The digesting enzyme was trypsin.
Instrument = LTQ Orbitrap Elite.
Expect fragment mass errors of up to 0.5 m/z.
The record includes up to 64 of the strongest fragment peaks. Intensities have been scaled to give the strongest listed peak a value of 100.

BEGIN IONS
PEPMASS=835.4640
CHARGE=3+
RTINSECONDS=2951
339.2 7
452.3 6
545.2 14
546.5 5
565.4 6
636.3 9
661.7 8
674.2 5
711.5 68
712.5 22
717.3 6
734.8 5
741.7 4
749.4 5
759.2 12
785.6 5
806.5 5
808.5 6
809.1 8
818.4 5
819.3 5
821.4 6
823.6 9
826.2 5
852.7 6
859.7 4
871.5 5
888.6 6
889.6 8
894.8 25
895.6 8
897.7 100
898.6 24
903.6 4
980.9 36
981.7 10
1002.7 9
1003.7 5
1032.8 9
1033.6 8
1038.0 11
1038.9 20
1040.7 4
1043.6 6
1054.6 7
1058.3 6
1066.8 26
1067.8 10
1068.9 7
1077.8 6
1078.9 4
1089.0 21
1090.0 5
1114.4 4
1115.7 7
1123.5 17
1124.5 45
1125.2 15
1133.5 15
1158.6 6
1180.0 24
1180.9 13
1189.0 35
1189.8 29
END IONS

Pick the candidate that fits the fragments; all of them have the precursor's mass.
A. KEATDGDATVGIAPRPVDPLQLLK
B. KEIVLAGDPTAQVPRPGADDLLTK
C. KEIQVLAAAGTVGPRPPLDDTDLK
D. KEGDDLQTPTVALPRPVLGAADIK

KEATDGDATVGIAPRPVDPLQLLK, choice A.

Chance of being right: 0.99
Assigned peaks:
b5+: 545.2
y6+: 711.5
y6+ isotope: 712.5
b7+: 717.3
y14++: 759.2
b9-H2O+: 871.5
y17++: 894.8
b18++: 897.7
y19++: 980.9
b20++: 1002.7
y20++: 1038.0
b21++: 1066.8
y21++: 1089.0
b22++: 1123.5
y22++: 1124.5
b12+: 1158.6
b23++ or y23-H2O++: 1180.0
y23++: 1189.0